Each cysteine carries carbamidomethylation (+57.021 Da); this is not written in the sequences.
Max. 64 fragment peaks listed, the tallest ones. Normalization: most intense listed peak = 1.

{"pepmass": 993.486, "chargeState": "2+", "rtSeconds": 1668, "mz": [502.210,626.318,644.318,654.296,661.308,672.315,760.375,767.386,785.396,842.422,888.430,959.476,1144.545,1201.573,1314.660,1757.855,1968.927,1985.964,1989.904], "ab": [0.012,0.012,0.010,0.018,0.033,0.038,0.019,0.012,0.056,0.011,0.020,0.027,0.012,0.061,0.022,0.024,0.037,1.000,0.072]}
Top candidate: EVGTDGILGGQAQVDNVEGK (very likely)
PTMs: none
Formula: C82H136N24O33
Monoisotopic mass: 1984.9702 Da
Explained intensity: 92%
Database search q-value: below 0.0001
Organism: Periconia digitata
Order not shown by the fragments: E1-V2, G3-D5, G6-I7, G10-Q11, D15-K20
Peaks accounted for:
- b5, 502.210
- a7, 644.318
- b7-H2O, 654.296
- y6, 661.308
- b7, 672.315
- y7, 760.375
- b8-H2O, 767.386
- b8, 785.396
- b9, 842.422
- y8, 888.430
- y9, 959.476
- y11, 1144.545
- y12, 1201.573
- y13, 1314.660
- y18, 1757.855
- p, 1985.964

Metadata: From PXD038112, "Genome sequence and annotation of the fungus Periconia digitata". The specimen is from Periconia digitata. The sample: strain: Y3 (CNCM I-4278); material: mycelium. Digested with trypsin. MS instrument: timsTOF Pro.